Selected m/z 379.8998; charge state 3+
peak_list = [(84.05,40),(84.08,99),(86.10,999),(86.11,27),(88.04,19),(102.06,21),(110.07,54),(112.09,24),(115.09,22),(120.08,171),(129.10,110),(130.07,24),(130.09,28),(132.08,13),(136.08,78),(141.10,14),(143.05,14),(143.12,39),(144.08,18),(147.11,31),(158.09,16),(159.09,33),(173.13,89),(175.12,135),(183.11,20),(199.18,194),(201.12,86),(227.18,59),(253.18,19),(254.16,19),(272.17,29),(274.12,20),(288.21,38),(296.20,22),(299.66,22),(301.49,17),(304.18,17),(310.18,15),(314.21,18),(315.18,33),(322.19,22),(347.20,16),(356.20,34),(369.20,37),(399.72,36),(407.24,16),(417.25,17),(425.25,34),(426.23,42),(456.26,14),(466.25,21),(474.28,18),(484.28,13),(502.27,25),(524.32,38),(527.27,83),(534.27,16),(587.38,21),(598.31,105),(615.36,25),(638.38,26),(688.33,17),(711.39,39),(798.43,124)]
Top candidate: ILISLATGH[Carbamidomethyl]R
Reliability: 0.90
Other candidates: -
Mods: carbamidomethylation on H9
Monoisotopic mass: 1136.6666 Da
Error: +9.6 ppm
Intensity explained: 63%
Bonds covered: 8 of 9
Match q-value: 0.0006
Organism: Homo sapiens
Order taken from the database: none
Fragment assignments:
175.12: y1+
369.20: y2+
426.23: y3+
527.27: y4+
598.31: y5+
299.66: y5++
711.39: y6+
356.20: y6++
798.43: y7+
399.72: y7++
456.26: y8++
227.18: b2+
158.09: y1-NH3+
199.18: a2+
173.13: internal IS-CO
183.11: internal IS-H2O
201.12: internal IS
296.20: internal LIS-H2O
314.21: internal LIS
86.10: Imm-L/I
110.07: Imm-H
112.09: Imm-R-NH3

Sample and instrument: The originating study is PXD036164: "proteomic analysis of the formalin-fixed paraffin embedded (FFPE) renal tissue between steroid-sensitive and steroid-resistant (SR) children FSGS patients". This one is from Homo sapiens. Proteins were proteolysed with trypsin. Tandem mass spectra were obtained on Q Exactive HF by means of HCD fragmentation.